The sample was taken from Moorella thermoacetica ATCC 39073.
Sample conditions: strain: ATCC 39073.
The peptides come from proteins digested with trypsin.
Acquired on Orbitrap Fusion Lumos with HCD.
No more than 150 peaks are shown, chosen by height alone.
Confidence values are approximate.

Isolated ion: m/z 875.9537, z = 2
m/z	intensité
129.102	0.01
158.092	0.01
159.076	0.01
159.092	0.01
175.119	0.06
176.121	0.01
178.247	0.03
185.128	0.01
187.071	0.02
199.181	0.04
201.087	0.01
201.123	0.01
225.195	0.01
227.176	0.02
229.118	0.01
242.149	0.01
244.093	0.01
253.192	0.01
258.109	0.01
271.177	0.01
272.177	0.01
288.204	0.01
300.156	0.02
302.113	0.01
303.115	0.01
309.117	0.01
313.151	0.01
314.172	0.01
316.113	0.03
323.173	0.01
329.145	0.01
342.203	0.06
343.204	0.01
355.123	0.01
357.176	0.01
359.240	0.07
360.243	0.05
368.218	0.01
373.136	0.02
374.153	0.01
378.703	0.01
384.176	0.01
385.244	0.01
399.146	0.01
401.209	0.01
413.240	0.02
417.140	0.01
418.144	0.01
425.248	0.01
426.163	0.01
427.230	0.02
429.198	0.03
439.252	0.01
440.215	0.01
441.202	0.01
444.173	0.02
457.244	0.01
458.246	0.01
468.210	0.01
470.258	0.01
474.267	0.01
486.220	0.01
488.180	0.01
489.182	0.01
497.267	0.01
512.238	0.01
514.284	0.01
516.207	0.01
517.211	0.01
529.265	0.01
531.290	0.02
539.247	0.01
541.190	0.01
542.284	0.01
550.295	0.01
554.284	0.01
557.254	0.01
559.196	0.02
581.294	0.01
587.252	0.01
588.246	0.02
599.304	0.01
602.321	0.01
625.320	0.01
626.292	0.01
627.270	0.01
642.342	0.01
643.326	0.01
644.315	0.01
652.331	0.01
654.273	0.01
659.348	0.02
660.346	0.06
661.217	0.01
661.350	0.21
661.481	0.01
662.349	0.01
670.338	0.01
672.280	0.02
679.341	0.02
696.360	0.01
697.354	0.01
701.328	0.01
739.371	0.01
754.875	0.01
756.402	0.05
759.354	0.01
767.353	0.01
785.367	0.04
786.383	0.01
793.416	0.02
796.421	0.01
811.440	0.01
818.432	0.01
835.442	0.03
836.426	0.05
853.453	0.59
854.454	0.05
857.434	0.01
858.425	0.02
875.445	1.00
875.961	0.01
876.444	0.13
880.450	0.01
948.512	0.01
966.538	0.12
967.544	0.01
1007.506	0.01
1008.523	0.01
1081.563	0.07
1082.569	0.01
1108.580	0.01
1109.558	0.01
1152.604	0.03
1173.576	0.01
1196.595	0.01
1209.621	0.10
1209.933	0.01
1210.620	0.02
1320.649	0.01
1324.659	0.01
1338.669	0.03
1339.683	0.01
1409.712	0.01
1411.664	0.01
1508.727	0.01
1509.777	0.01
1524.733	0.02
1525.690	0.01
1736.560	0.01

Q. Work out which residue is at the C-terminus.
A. That is arginine (R).

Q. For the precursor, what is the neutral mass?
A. Taking the proton mass 1.00728 off the m/z and then multiplying by 2 gives 1749.893 Da.

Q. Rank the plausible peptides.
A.
1) LLDAEGADIPPGAGGLER - very high

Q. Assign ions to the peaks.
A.
853.453: y9
966.538: y10
1209.621: y13
1081.563: y11
175.119: y1
342.203: b3
756.402: y8
854.454: y9 13C
836.426: y9-17
785.367: b8
199.181: a2
835.442: y9-18
1338.669: y14
429.198: int(LDAE)
316.113: int(DAE)
1152.604: y12
659.348: y7
373.136: int(DAEG)
227.176: b2
1524.733: y16
427.230: y9^2+
413.240: b4
300.156: int(LDA)
187.071: int(DA)
1210.620: y13 13C
531.290: y5
767.353: b8-18
542.284: b5
1409.712: y15
670.338: b7
599.304: b6
385.244: a4
159.076: int(DA-28)
176.121: y1 13C
1320.649: y14-18
258.109: int(AEG)
967.544: y10 13C
201.087: int(AE)
581.294: b6-18
739.371: y8-17
229.118: int(LD)
1082.569: y11 13C
602.321: y6
880.450: b9-18
652.331: b7-18
1339.683: y14 13C
457.244: y4-17
201.123: int(LD-28)
357.176: int(GADI)
474.267: y4
329.145: int(AEGA)
158.092: y1-17
642.342: a7
244.093: int(GAD)
323.173: int(PPGA)
343.204: b3 13C

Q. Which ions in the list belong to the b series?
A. b2, b3, b4, b5, b6, b7 and b8.

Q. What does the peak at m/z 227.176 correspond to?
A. The signal at m/z 227.176 corresponds to b2, namely the first 2 residues (LL), charge 1+.